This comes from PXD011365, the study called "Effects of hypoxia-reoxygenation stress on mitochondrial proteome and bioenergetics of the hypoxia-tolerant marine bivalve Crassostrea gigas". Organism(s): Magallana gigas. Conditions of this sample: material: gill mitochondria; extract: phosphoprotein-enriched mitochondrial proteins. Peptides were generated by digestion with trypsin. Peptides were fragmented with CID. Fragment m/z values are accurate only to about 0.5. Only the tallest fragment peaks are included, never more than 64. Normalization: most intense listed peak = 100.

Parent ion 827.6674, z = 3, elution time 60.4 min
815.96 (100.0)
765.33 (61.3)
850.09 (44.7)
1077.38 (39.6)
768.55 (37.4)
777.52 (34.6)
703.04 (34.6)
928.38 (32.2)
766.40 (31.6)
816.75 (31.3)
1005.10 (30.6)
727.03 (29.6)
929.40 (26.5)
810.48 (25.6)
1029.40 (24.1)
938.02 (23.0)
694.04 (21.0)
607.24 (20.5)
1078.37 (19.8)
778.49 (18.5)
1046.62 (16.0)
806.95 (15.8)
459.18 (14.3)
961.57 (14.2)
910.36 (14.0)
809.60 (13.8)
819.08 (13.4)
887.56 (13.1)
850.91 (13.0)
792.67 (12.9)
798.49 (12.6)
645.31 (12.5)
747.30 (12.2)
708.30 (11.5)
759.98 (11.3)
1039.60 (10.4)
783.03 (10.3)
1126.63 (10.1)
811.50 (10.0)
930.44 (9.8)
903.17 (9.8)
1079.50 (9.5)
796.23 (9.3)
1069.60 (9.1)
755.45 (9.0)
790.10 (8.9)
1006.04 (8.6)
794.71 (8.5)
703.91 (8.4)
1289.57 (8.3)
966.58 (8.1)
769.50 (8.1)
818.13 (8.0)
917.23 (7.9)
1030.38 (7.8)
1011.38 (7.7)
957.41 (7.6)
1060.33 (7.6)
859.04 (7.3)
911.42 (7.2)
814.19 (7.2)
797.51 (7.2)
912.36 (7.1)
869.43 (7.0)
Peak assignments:
607.24	y5
708.30	y6 +T
765.33	y7 +G
928.38	y8 +Y
1029.40	y9 +T
703.04	y12^2+ +PDY
783.03	y13^2+ +C(cam)
961.57	y16^2+ +NQD
917.23	b8
1077.38	b9 +C(cam)
1289.57	b11 +PD
727.03	b12^2+ +Y
777.52	b13^2+ +T
859.04	b14^2+ +Y
887.56	b15^2+ +G
938.02	b16^2+ +T
966.58	b17^2+ +G
1046.62	b18^2+ +C(cam)
747.30	y7-H2O
910.36	y8-H2O
1011.38	y9-H2O
1060.33	b9-NH3
768.55	b13-H2O^2+
850.09	b14-H2O^2+
957.41	b17-H2O^2+
645.31	b11^2+ or y11-H2O^2+
766.40	y7 iso1
1030.38	y9 iso1
1078.37	b9 iso1
Putative peptide: QGSLC(pam)NQDC(cam)PDYTYGTGC(cam)NEK, less likely
Observed mass: 2479.980 Da